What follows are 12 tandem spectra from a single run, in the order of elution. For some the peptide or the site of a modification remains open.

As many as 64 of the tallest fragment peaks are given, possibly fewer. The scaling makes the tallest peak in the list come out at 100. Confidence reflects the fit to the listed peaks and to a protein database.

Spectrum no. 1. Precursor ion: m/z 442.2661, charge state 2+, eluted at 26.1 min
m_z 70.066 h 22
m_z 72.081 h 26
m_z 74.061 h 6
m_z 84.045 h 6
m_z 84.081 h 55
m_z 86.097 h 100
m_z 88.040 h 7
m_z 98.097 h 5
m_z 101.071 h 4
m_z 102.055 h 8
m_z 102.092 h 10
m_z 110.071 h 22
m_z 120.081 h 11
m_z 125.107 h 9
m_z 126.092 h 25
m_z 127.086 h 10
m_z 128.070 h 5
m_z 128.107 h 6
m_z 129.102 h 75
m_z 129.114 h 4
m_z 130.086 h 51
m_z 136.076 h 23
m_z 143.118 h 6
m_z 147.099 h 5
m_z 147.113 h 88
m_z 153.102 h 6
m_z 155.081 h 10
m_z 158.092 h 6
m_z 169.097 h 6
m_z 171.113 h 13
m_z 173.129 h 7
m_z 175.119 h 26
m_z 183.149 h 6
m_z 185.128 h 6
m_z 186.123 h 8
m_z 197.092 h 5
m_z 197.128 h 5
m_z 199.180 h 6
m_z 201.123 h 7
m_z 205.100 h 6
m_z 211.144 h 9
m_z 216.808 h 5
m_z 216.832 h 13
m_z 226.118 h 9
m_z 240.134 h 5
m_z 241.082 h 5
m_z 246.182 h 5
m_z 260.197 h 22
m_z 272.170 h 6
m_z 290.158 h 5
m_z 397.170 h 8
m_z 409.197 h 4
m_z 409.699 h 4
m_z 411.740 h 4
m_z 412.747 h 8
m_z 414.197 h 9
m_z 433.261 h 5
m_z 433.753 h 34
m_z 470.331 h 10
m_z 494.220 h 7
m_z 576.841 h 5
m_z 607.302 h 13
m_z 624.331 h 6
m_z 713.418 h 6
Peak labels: 147.11 y1 +K, 260.20 y2 +I, 470.33 y4 +PI, 713.42 y6 +NE, 171.11 b1 +(+42.01)-K, 414.20 b3 +NE, 624.33 b5 +PI, 129.10 y1-H2O, 130.09 y1-NH3, 397.17 b3-NH3, 494.22 b4-NH3, 607.30 b5-NH3, 143.12 a1, 433.26 p-H2O++, 433.75 p-NH3++, 183.15 int PI-CO, 211.14 int PI, 70.07 imm P, 84.05 imm E-H2O, 84.08 imm K-NH3, 86.10 imm L/I, 102.06 imm E
Putative IDs:
1. (+42.01)-KNEPIIK, probability 90%
Chemical formula: C40H70N10O12
Measured neutral mass: 882.518 Da

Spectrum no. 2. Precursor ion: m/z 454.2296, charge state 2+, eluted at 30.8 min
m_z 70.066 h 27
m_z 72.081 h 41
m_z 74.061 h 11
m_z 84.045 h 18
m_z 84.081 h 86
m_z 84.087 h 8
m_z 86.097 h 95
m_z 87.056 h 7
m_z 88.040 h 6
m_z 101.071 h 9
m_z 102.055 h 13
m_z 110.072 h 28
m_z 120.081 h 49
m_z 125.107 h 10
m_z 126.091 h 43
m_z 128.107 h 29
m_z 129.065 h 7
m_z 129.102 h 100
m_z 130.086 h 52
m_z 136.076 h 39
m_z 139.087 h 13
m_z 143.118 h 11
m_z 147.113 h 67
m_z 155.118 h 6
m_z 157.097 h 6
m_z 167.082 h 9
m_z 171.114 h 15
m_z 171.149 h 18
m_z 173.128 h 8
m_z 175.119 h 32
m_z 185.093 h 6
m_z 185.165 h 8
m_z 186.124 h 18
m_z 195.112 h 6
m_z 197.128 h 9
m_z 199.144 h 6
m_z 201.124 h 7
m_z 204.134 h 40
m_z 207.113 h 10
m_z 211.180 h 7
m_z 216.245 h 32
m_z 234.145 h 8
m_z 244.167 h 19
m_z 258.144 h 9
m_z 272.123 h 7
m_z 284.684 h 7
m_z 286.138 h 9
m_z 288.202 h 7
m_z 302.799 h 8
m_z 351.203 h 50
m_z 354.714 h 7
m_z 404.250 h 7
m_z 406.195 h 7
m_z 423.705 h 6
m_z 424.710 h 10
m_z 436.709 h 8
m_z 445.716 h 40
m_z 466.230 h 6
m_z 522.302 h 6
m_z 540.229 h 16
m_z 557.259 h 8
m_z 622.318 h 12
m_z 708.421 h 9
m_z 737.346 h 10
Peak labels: 147.11 y1 +K, 204.13 y2 +G, 351.20 y3 +F, 466.23 y4 +D, 622.32 y6 +GV, 737.35 y7 +D, 171.11 b1 +(+42.01)-K, 286.14 b2 +D, 557.26 b5 +GVD, 129.10 y1-H2O, 130.09 y1-NH3, 186.12 y2-H2O, 540.23 b5-NH3, 143.12 a1, 258.14 a2, 445.72 p-NH3++, 272.12 int DGV, 72.08 imm V, 84.08 imm K-NH3, 88.04 imm D, 120.08 imm F
Putative IDs:
1. (+42.01)-KDGVDFGK, probability 90%
Chemical formula: C40H62N10O14
Measured neutral mass: 906.445 Da

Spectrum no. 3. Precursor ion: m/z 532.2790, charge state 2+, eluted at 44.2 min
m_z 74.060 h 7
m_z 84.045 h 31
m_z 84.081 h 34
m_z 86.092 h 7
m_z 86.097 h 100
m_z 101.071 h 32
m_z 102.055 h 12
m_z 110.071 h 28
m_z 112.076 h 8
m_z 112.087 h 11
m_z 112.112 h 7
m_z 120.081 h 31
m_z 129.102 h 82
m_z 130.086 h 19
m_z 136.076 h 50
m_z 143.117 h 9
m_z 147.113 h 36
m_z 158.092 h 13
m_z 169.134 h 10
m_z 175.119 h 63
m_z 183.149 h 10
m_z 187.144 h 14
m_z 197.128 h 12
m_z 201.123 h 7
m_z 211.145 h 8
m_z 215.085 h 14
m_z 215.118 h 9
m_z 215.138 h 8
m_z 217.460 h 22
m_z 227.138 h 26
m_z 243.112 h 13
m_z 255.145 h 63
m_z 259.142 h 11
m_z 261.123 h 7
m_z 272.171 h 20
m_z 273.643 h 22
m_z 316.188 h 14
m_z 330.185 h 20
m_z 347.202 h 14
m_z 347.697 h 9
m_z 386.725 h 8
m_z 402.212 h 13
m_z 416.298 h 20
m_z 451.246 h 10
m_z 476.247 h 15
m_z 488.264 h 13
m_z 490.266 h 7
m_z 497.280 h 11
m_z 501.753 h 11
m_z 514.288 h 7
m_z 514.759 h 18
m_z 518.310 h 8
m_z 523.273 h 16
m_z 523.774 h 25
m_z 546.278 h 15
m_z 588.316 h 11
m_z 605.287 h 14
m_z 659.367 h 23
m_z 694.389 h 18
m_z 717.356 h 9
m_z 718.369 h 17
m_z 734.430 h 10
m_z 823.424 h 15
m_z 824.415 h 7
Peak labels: 175.12 y1 +R, 347.20 y3 +AT, 476.25 y4 +E, 605.29 y5 +E, 718.37 y6 +L, 588.32 b4, 717.36 b5 +E, 158.09 y1-NH3, 259.14 y2-NH3, 523.27 p-H2O++, 523.77 p-NH3++, 74.06 imm T, 84.05 imm E-H2O, 86.10 imm L/I, 102.06 imm E, 112.09 imm R-NH3, 120.08 imm F
Putative IDs:
1. (+42.01)-RFLEEATR, probability 85%
Chemical formula: C46H74N14O15
Measured neutral mass: 1062.543 Da

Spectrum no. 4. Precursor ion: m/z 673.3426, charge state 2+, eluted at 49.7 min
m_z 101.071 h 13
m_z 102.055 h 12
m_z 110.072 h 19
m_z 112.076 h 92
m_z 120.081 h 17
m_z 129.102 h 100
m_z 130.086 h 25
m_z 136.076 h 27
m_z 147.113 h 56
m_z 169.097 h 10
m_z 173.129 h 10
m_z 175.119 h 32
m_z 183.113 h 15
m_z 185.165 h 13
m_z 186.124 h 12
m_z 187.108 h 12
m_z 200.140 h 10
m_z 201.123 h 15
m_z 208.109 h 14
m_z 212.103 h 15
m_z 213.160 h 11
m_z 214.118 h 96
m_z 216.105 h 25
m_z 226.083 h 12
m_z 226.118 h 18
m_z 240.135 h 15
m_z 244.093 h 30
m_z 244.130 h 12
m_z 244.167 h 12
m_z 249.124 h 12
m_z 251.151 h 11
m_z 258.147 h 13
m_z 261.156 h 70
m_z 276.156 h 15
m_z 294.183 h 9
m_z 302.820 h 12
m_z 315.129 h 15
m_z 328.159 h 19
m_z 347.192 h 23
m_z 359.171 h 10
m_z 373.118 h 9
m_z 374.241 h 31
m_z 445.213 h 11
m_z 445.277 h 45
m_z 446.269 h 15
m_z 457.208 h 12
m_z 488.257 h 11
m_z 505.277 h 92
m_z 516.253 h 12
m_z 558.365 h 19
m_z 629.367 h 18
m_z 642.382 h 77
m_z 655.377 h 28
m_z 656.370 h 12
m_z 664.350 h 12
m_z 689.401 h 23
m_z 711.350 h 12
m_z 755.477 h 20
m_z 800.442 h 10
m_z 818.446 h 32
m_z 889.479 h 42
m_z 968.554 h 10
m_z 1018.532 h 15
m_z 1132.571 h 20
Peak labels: 147.11 y1 +K, 261.16 y2 +N, 374.24 y3 +I, 445.28 y4 +A, 558.37 y5 +L, 689.40 y6 +M, 818.45 y7 +E, 889.48 y8 +A, 1018.53 y9 +E, 1132.57 y10 +N, 214.12 b2 +GK(+27.99), 328.16 b3 +N, 457.21 b4 +E, 129.10 y1-H2O, 130.09 y1-NH3, 244.13 y2-NH3, 800.44 y7-H2O, 186.12 a2, 664.35 p-H2O++, 315.13 int NEA, 445.21 int AEML, 102.06 imm E
Putative IDs:
1. GK(+27.99)NEAEMLAINK, probability 70%
2. (+27.99)-GKNEAEMLAINK, probability 20%
The peaks do not settle the modification site.
Measured neutral mass: 1344.671 Da

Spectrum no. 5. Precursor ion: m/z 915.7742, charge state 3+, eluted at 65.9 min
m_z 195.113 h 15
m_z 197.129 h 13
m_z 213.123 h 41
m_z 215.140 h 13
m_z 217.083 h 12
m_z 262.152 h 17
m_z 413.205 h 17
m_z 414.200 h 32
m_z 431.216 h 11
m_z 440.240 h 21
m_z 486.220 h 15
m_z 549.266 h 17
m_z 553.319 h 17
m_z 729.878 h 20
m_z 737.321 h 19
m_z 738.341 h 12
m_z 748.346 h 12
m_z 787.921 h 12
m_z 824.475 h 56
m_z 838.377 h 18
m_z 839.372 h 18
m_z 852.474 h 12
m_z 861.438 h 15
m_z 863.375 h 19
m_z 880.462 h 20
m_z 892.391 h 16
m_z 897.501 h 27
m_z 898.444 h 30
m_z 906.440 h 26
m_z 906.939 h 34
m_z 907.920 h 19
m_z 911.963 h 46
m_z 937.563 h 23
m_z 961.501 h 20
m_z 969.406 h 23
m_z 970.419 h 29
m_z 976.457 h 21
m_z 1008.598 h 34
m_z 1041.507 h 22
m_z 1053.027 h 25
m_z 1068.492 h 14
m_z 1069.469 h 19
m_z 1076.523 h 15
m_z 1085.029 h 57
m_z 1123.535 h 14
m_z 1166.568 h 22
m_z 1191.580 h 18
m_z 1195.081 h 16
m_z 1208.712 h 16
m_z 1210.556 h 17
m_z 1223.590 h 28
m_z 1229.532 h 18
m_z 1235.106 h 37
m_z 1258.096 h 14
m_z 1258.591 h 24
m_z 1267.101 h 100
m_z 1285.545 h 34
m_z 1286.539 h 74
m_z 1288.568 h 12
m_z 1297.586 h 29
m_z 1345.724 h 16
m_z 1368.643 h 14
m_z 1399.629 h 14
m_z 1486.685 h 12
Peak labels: 440.24 y4, 553.32 y5 +I, 824.48 y8 +GTI, 937.56 y9 +I, 1008.60 y10 +A, 1208.71 y12 +SL, 787.92 y16++, 861.44 y17++ +M(+15.99), 911.96 y18++ +T, 961.50 y19++ +V, 1041.51 y20++ +C(+57.02), 1085.03 y21++ +S, 1166.57 y22++ +Y, 1195.08 y23++ +G, 1223.59 y24++ +G, 1267.10 y25++ +S, 213.12 b2 +(+42.01)-AV, 414.20 b5 +SGG, 1053.03 y21-CH4SO++, 1076.52 y21-NH3++, 1191.58 y24-CH4SO++, 1235.11 y25-CH4SO++, 1258.10 y25-H2O++, 1258.59 y25-NH3++, 195.11 b2-H2O, 197.13 int TI-H2O, 215.14 int TI
Putative IDs:
1. (+42.01)-AVSGGYSC(+57.02)VTM(+15.99)GGDHSLAIGTIIGHAR, probability 75%
Measured neutral mass: 2744.301 Da

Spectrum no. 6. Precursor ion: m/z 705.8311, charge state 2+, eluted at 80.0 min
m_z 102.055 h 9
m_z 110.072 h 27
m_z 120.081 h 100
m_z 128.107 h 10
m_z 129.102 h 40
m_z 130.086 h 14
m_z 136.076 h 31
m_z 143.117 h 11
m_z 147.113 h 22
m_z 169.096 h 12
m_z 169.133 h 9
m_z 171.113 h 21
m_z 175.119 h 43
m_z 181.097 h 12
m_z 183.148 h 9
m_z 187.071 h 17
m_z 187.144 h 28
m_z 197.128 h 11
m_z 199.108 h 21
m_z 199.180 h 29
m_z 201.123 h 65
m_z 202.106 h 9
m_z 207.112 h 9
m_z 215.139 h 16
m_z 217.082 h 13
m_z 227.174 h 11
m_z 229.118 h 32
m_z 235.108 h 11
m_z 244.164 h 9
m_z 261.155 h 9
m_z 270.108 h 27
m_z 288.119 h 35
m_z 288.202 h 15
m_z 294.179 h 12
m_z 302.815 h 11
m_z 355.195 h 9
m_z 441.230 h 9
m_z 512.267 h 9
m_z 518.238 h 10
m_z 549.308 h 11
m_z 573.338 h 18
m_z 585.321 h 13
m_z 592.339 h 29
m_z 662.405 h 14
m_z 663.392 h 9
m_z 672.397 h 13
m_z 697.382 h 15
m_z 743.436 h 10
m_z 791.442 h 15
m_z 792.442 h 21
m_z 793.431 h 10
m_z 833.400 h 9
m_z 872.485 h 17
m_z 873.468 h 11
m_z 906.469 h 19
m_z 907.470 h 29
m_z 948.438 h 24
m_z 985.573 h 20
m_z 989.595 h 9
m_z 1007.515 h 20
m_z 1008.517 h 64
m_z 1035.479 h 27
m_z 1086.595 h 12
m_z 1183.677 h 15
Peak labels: 147.11 y1 +K, 833.40 y7, 948.44 y8 +D, 1035.48 y9 +S, 518.24 y9++, 229.12 b2 +DL, 129.10 y1-H2O, 130.09 y1-NH3, 201.12 a2, 102.06 imm E, 110.07 imm H, 120.08 imm F
Putative IDs:
1. DLFSDGH(+15.99)SEFLK, probability 35%
Measured neutral mass: 1409.648 Da

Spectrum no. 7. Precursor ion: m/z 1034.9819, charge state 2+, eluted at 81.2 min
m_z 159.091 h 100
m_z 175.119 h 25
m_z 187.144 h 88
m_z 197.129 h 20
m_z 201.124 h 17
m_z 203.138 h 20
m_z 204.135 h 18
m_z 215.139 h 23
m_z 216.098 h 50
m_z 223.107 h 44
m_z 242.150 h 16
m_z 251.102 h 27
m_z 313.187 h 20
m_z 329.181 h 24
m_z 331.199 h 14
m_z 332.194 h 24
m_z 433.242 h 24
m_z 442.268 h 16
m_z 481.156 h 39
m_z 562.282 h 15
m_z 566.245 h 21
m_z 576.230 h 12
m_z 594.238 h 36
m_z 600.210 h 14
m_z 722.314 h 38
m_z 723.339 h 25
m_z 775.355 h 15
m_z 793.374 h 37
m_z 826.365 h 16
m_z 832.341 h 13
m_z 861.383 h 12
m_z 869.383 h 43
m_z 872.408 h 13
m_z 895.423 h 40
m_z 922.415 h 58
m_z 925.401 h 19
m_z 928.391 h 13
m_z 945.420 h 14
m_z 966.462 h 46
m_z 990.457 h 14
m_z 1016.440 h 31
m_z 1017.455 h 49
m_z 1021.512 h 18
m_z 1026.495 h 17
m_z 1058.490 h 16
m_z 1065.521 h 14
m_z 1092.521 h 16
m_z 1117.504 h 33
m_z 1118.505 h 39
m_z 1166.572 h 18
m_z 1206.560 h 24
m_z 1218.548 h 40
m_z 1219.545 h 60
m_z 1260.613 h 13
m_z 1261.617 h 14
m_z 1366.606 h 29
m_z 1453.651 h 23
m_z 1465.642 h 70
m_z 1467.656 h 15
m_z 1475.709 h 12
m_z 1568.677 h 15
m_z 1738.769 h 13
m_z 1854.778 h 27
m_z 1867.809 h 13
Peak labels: 203.14 y2 +IA, 331.20 y3 +Q, 1475.71 y14, 251.10 b2 +SY, 481.16 b4 +DD, 594.24 b5 +L, 793.37 b7 +KA, 922.42 b8 +E, 1092.52 b10 +LG, 1206.56 b11 +N, 1465.64 b14 +SGD, 826.37 b15++ +W, 1738.77 b16 +S, 990.46 b18++ +QI, 313.19 y3-H2O, 1016.44 y10-H2O, 576.23 b5-H2O, 775.36 b7-H2O, 925.40 b17-NH3++, 223.11 a2, 566.25 a5, 329.18 int KAE, 442.27 int LKAE, 159.09 imm W
Putative IDs:
1. SYDDLKAELGNSGDWSQIA, probability 99%
Chemical formula: C89H133N23O34
Measured neutral mass: 2067.949 Da

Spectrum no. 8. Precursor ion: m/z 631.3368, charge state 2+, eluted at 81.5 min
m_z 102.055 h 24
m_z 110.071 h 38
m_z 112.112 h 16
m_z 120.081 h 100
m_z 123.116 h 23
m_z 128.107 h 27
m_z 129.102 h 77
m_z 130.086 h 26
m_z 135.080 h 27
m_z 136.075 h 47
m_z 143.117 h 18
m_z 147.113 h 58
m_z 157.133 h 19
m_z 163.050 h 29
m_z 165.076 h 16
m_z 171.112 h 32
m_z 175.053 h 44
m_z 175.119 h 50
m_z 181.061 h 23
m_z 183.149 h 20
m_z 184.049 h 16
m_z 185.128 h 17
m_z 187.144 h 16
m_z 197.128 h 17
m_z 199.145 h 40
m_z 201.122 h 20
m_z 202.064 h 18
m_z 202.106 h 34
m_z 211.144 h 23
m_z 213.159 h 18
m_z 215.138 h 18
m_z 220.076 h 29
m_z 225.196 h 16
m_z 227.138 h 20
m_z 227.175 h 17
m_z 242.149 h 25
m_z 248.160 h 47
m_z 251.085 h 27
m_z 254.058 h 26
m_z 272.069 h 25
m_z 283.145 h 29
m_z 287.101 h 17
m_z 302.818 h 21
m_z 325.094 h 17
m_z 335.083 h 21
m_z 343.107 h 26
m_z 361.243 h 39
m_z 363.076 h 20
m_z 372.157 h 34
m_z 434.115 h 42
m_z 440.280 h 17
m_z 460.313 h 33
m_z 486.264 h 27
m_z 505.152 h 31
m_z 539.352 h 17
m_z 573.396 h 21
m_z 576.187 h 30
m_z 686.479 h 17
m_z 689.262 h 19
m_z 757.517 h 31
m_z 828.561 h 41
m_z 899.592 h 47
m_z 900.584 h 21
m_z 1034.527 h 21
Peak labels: 147.11 y1 +K, 248.16 y2 +T, 361.24 y3 +L, 460.31 y4 +V, 573.40 y5 +I, 686.48 y6 +I, 757.52 y7 +A, 828.56 y8 +A, 899.59 y9 +A, 363.08 b2 +(+42.01)-C(+57.02)C(+57.02), 434.12 b3 +A, 505.15 b4 +A, 576.19 b5 +A, 129.10 y1-H2O, 130.09 y1-NH3, 175.05 a1, 335.08 a2
Putative IDs:
1. (+42.01)-C(+57.02)C(+57.02)AAAIIVLTK, probability 90%
Chemical formula: C54H96N14O16S2
Measured neutral mass: 1260.659 Da

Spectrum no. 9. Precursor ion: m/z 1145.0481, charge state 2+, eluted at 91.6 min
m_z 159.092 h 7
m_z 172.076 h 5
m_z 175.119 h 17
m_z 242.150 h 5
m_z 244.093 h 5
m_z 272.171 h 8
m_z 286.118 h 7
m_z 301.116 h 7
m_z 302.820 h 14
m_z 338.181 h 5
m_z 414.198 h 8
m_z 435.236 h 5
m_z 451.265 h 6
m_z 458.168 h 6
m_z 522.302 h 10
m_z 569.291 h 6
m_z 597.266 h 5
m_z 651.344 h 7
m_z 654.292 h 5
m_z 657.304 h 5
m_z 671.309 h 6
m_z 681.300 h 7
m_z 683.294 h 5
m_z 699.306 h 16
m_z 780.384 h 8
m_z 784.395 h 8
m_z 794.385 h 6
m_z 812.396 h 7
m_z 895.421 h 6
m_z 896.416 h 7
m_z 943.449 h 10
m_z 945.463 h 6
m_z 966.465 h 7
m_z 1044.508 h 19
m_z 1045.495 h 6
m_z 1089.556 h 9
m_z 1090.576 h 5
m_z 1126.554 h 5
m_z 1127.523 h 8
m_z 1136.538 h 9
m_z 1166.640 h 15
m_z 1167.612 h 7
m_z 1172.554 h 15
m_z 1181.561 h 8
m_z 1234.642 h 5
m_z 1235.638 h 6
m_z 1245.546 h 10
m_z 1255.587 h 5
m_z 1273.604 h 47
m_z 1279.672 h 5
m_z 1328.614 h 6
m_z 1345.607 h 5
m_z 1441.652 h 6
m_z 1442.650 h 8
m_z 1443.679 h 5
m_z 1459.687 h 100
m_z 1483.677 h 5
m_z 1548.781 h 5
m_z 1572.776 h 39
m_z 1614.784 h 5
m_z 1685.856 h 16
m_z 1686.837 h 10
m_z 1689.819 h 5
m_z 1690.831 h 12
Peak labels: 175.12 y1 +R, 671.31 y5, 1245.55 y11, 1443.68 y13 +VV, 896.42 y16++ +AYN, 569.29 b6, 945.46 b9 +YNV, 654.29 y5-NH3, 1136.54 p-NH3++
Putative IDs:
1. (+42.01)-LEGGVAYNVVPATM(+15.99)SASFDFR, probability 35%
Measured neutral mass: 2288.082 Da

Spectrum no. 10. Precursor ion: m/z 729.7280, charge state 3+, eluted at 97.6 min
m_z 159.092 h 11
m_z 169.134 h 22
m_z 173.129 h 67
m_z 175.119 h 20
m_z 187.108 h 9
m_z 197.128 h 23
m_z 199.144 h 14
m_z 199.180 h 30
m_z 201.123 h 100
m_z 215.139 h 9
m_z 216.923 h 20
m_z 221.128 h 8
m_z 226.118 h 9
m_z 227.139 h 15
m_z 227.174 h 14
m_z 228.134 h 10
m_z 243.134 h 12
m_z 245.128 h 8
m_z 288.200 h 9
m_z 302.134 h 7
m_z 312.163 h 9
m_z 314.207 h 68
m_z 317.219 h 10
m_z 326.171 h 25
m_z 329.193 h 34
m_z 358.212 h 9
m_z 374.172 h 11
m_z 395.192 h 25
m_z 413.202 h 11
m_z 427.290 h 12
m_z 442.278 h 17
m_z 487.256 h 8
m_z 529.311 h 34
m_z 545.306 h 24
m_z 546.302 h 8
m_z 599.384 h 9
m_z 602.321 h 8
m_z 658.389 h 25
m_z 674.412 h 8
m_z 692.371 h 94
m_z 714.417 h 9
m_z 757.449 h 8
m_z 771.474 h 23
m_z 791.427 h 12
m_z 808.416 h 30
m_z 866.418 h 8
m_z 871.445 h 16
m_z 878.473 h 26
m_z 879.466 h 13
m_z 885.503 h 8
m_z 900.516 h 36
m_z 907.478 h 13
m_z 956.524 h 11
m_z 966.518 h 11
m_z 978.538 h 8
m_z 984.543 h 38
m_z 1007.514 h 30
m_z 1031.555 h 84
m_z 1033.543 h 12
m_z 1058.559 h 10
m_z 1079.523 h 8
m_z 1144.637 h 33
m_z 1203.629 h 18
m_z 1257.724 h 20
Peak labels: 175.12 y1 +R, 329.19 y3 +PG, 442.28 y4 +I, 529.31 y5 +S, 692.37 y6 +Y, 791.43 y7 +V, 878.47 y8 +S, 1007.51 y9 +E, 1203.63 y11 +PV, 602.32 y11++, 871.45 b7, 984.54 b8 +L, 312.16 y3-NH3, 966.52 b8-H2O, 243.13 a2, 326.17 int PVE, 358.21 int PFL, 413.20 int PVES
Putative IDs:
1. (+42.01)-DLDKPFLLPVESVYSIPGR, probability 65%
Measured neutral mass: 2186.162 Da

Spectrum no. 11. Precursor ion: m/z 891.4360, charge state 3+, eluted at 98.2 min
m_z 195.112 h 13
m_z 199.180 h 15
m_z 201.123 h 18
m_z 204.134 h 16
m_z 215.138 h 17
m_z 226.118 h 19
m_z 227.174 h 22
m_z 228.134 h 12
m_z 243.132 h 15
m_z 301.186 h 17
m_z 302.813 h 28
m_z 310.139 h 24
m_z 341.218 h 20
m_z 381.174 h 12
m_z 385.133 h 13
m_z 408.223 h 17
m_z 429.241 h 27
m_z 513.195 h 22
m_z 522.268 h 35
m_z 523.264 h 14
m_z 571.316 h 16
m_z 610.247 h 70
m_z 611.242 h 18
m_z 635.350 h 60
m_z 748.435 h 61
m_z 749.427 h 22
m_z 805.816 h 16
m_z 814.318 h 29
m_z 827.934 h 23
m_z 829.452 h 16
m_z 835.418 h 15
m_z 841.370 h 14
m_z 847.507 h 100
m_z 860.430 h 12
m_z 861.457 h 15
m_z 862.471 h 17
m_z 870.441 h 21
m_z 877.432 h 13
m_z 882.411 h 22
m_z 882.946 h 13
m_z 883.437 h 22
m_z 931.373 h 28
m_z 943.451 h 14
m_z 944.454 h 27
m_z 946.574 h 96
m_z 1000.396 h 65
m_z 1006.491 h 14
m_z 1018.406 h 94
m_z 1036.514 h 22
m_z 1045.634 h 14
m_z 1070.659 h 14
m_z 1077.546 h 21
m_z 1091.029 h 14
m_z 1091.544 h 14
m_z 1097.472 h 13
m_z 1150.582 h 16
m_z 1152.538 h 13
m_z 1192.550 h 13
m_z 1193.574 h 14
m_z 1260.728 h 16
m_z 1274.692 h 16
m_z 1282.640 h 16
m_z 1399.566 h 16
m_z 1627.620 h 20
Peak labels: none made
Putative IDs: no peptide assigned
Measured neutral mass: 2671.286 Da

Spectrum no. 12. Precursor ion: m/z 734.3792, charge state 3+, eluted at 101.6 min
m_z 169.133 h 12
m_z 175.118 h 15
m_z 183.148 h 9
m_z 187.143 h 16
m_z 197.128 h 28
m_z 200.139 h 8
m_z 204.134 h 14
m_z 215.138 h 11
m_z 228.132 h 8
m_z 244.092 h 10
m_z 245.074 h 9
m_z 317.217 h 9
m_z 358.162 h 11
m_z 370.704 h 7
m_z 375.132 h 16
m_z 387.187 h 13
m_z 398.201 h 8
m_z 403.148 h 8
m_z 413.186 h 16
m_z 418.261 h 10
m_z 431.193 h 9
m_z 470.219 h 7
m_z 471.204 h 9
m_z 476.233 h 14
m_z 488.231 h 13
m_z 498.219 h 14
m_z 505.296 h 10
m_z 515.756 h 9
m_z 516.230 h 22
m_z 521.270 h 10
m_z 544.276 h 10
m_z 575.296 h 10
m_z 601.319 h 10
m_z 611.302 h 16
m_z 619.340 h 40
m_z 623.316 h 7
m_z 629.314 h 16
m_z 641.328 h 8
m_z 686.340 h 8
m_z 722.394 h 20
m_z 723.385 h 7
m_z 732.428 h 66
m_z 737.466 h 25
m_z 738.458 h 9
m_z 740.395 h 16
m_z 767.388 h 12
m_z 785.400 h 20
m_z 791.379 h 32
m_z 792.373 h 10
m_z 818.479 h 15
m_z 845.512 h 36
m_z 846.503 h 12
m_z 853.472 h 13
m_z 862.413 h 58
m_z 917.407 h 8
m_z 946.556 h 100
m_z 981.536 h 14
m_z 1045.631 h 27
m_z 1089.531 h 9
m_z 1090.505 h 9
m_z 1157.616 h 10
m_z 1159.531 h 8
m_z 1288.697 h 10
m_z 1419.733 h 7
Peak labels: 476.23 y4, 575.30 y5 +V, 791.38 y7 +SE, 862.41 y8 +A, 1089.53 y10 +NI, 197.13 b2 +(+26.02)-LG, 641.33 b6, 740.40 b7 +V, 853.47 b8 +L, 387.19 y3-H2O, 686.34 y6-H2O, 623.32 b6-H2O, 722.39 b7-H2O, 169.13 a2, 431.19 int PM(+15.99)SV, 544.28 int PM(+15.99)SVL
Putative IDs:
1. (+26.02)-LGIPM(+15.99)SVLMGANIASEVAEEK, probability 35%
Measured neutral mass: 2200.116 Da

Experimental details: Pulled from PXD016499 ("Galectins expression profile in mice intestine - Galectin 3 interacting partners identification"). The sample analysed here came from Mus musculus. The study asks whether glycolipid- and galectin-driven (GL-Lect) endocytosis operates in mouse intestinal enterocytes. Galectins in jejunum enterocyte lysates were enriched with lactose beads and identified by MS. His-tagged galectin-3 bound to jejunum (versus PBS alone) was pulled down with Ni-NTA to identify its binding partners. The sample: strain: C57BL/6; material: jejunum enterocytes. The digest was prepared with trypsin. Peptide fragmentation: HCD.